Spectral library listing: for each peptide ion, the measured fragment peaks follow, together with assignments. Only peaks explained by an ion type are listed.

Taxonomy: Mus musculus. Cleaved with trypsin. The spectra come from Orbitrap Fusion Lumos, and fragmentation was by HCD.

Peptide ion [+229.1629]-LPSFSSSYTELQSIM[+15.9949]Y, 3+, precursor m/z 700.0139
120.081 623 imm(F)
136.076 999 imm(Y)
182.081 145 y1
213.087 180 TE-H2O internal
230.170 388 tag ion
231.098 185 TE internal
242.150 139 LQ internal
265.119 596 y2-CH4SO
315.260 204 a1
329.117 391 y2
343.255 673 b1
509.329 302 b3-H2O
527.340 738 b3
646.413 243 a4
674.408 751 b4
743.431 156 b5-H2O
761.440 474 b5
820.477 111 a6
830.462 376 b6-H2O
848.472 354 b6
907.509 188 a7
917.493 573 b7-H2O
935.504 599 b7
1070.573 106 a8
1098.568 155 b8
1328.659 230 b10
Confidence: high, 99%

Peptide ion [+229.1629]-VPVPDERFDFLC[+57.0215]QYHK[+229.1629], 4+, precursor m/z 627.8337
120.081 170 imm(F)
133.043 193 imm(C(cam))
136.076 367 imm(Y)
230.170 939 tag ion
257.171 402 y2++
301.244 498 a1
329.239 999 b1
338.703 92 y3++
376.276 999 y1
426.292 85 b2
513.335 985 y2
525.359 291 b3
548.246 239 DERF internal
591.298 135 y11+++
642.843 493 b9++
676.398 337 y3
716.377 345 b10++
737.439 393 b5
772.919 203 b11++
773.420 374 b11++ isotope
804.455 86 y4
852.933 119 b12++
853.434 219 b12++ isotope
Confidence: high, 99%